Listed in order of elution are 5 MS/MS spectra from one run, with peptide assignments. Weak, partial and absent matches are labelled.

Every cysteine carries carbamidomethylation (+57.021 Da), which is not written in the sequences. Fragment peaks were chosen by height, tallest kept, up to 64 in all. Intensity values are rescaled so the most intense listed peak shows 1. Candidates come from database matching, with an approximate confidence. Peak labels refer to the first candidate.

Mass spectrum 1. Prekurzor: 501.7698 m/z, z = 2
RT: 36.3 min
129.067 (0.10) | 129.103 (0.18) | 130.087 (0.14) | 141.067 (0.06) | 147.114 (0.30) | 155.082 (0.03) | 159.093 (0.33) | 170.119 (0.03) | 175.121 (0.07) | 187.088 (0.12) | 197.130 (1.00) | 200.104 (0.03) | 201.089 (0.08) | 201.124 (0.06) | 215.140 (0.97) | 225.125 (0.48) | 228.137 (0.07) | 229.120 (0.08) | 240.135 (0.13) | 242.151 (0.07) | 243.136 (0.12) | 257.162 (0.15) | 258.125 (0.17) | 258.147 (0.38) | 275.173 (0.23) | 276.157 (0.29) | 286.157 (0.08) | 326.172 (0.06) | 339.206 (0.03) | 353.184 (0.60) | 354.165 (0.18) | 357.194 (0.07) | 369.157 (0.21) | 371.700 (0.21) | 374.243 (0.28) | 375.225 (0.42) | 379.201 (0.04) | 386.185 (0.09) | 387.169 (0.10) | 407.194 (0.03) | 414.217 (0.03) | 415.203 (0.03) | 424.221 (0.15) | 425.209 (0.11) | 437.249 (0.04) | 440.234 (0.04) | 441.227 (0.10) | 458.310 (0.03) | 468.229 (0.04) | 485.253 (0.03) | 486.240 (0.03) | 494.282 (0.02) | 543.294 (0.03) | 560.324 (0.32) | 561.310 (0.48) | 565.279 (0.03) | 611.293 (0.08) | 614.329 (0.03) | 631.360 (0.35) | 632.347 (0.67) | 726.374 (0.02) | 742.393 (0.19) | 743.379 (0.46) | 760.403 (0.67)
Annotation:
  147.114 y1 +K
  276.157 y2 +Q[Deamidated]
  375.225 y3 +V
  561.310 y4 +W
  632.347 y5 +A
  760.403 y6 +Q
  437.249 y7 2+ +L
  243.136 b2 +EL
  129.103 y1-H2O
  130.087 y1-NH3
  258.147 y2-H2O
  543.294 y4-H2O
  743.379 y6-NH3
  225.125 b2-H2O
  353.184 b3-H2O
  354.165 b3-NH3
  424.221 b4-H2O
  425.209 b4-NH3
  611.293 b5-NH3
  215.140 a2
  200.104 int(QA)
  201.124 int(VQ[Deamidated]-CO)
  229.120 int(VQ[Deamidated])
  242.151 int(LQ)
  258.125 int(AW)
  286.157 int(WV)
  357.194 int(AWV)
  386.185 int(QAW)
  415.203 int(WVQ[Deamidated])
  485.253 int(QAWV)
  486.240 int(AWVQ[Deamidated])
  159.093 imm. W
Candidate peptides: {"ELQAWVQ[Deamidated]K": "65%", "ELQ[Deamidated]AWVQK": "35%"}

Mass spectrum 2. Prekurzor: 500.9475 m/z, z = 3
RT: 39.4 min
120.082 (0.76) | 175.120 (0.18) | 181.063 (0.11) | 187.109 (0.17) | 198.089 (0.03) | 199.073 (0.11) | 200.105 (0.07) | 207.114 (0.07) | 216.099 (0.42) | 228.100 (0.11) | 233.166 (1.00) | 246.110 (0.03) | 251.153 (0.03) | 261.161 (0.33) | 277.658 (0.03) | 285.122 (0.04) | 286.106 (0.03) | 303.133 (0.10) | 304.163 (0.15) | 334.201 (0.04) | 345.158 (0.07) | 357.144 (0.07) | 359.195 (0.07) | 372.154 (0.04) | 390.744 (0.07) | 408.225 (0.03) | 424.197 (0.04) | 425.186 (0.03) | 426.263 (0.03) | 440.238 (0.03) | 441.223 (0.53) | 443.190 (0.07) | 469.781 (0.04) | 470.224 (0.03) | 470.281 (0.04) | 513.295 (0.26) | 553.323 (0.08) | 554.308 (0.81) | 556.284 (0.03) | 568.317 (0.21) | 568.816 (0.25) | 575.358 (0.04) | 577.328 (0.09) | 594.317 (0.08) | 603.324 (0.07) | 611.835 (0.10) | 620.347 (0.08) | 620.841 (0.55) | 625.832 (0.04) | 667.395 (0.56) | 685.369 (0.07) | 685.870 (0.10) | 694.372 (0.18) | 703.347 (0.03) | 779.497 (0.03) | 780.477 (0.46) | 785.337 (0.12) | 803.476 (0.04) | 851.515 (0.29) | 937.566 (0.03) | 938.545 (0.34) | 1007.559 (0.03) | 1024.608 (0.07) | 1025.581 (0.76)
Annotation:
  175.120 y1 +R
  304.163 y2 +Q[Deamidated]
  441.223 y3 +H
  554.308 y4 +L
  277.658 y4 2+
  667.395 y5 +I
  334.201 y5 2+
  780.477 y6 +L
  390.744 y6 2+
  851.515 y7 +A
  426.263 y7 2+
  938.545 y8 +S
  469.781 y8 2+
  1025.581 y9 +S
  513.295 y9 2+
  577.328 y10 2+ +Q
  620.841 y11 2+ +S
  694.372 y12 2+ +F
  261.161 b2 +IF
  424.197 y3-NH3
  568.317 y10-H2O 2+
  568.816 y10-NH3 2+
  611.835 y11-H2O 2+
  685.369 y12-H2O 2+
  703.347 b7-H2O
  233.166 a2
  198.089 int(SQ-H2O)
  216.099 int(SQ)
  228.100 int(SSA-H2O)
  246.110 int(SSA)
  251.153 int(LH)
  285.122 int(SQS-H2O)
  303.133 int(SQS)
  359.195 int(SSAL)
  120.082 imm. F
  470.281 y8 2+ iso1
  685.870 y12-H2O 2+ iso1
Candidate peptides: {"IFSQSSALILHQ[Deamidated]R": "99%"}
PTMs: deamidation on Q12
Formula: C67H109N19O20
Calculated mass: 1499.8096 Da

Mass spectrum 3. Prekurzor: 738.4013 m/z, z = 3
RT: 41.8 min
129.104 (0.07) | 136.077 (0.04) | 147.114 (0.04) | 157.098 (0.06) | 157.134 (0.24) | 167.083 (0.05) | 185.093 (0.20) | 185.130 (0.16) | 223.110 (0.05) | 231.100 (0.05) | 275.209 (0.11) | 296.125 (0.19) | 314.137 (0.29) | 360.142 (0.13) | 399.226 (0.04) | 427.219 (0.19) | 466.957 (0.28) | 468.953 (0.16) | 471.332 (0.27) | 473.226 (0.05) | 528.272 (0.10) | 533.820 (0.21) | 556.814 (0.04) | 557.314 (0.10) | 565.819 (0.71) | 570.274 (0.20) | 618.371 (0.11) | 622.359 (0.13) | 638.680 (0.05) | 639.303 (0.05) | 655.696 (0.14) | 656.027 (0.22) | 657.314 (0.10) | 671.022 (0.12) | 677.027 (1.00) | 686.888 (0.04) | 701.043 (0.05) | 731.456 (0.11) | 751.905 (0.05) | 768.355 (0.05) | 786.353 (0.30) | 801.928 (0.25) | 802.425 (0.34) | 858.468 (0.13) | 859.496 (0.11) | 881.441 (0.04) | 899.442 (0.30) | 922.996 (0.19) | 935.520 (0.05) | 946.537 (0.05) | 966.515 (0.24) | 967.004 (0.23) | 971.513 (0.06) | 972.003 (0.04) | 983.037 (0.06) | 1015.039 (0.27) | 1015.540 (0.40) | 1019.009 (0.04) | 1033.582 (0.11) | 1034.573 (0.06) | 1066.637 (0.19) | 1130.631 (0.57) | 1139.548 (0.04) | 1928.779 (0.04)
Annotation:
  147.114 y1 +K
  275.209 y2 +K
  471.332 y4 +PV
  618.371 y5 +M[Oxidation]
  731.456 y6 +L
  946.537 y8 +SQ
  1033.582 y9 +S
  1130.631 y10 +P
  565.819 y10 2+
  622.359 y11 2+ +L
  686.888 y12 2+ +E
  801.928 y14 2+ +TE
  858.468 y15 2+ +I
  922.996 y16 2+ +E
  966.515 y17 2+ +S
  1015.039 y18 2+ +P
  677.027 y18 3+
  185.130 b2 +LA
  129.104 y1-H2O
  1066.637 y10-CH4SO
  533.820 y10-CH4SO 2+
  556.814 y10-H2O 2+
  557.314 y10-NH3 2+
  983.037 y18-CH4SO 2+
  157.134 a2
  157.098 int(PS-CO)
  167.083 int(PS-H2O)
  185.093 int(PS)
  231.100 int(TE)
  296.125 int(PSE-H2O)
  314.137 int(PSE)
  360.142 int(TEE)
  427.219 int(PSEI)
  473.226 int(EITE)
  528.272 int(PSEIT)
  657.314 int(PSEITE)
  802.425 y14 2+ iso1
  1015.540 y18 2+ iso1
Candidate peptides: {"LAPSEITEELPSSQLM[Oxidation]PVKK": "99%"}
PTMs: oxidation on M16
Formula: C97H165N23O33S
Calculated mass: 2212.1661 Da

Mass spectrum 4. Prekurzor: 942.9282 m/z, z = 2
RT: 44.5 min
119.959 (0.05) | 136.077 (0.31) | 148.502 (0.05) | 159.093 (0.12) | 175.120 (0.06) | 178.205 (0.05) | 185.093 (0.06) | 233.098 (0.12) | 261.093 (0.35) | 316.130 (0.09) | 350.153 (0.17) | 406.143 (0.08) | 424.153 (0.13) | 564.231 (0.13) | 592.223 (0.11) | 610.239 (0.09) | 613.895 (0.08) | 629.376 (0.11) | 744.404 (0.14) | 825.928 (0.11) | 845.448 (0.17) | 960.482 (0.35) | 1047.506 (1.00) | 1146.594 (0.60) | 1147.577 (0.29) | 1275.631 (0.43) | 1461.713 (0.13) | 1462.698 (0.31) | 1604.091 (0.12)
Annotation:
  175.120 y1 +R
  629.376 y5
  744.404 y6 +D
  845.448 y7 +T
  960.482 y8 +D
  1047.506 y9 +S
  1146.594 y10 +V
  1275.631 y11 +E
  1461.713 y12 +W
  261.093 b2 +EM
  424.153 b3 +Y
  610.239 b4 +W
  406.143 b3-H2O
  592.223 b4-H2O
  233.098 a2
  316.130 int(WE)
  350.153 int(YW)
  136.077 imm. Y
  159.093 imm. W
Candidate peptides: {"EMYWEVSDTDQNLVR": "99%"}
PTMs: none
Formula: C81H121N21O29S
Calculated mass: 1883.8360 Da

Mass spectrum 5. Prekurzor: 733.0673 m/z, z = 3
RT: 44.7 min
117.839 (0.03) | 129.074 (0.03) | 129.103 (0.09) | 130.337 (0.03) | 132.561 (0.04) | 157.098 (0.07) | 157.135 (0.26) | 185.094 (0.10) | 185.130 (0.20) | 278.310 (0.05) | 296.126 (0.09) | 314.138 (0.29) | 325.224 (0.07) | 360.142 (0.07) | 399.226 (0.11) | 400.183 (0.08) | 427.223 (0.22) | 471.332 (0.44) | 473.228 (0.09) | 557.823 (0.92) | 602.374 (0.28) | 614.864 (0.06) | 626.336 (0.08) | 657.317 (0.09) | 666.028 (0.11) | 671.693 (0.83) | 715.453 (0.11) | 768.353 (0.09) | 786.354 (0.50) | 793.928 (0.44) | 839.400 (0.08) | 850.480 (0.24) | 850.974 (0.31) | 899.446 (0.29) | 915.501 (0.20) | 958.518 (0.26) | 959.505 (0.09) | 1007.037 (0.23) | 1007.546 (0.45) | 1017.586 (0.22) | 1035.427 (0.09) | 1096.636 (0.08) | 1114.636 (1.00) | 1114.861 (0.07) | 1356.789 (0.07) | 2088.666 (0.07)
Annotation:
  471.332 y4
  602.374 y5 +M
  715.453 y6 +L
  1017.586 y9 +SSQ
  1114.636 y10 +P
  557.823 y10 2+
  793.928 y14 2+
  850.480 y15 2+ +I
  958.518 y17 2+ +SE
  1007.037 y18 2+ +P
  671.693 y18 3+
  185.130 b2 +LA
  129.103 y1-H2O
  1096.636 y10-H2O
  157.135 a2
  157.098 int(PS-CO)
  185.094 int(PS)
  296.126 int(PSE-H2O)
  314.138 int(PSE)
  325.224 int(PVK)
  360.142 int(TEE)
  400.183 int(PSSQ)
  427.223 int(PSEI)
  473.228 int(EITE)
  657.317 int(PSEITE)
  1007.546 y18 2+ iso1
Candidate peptides: {"LAPSEITEELPSSQLMPVKK": "90%"}
PTMs: none
Formula: C97H165N23O32S
Calculated mass: 2196.1712 Da

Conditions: Derived from Homo sapiens. Proteins were digested with trypsin. Precursor fragmentation: HCD.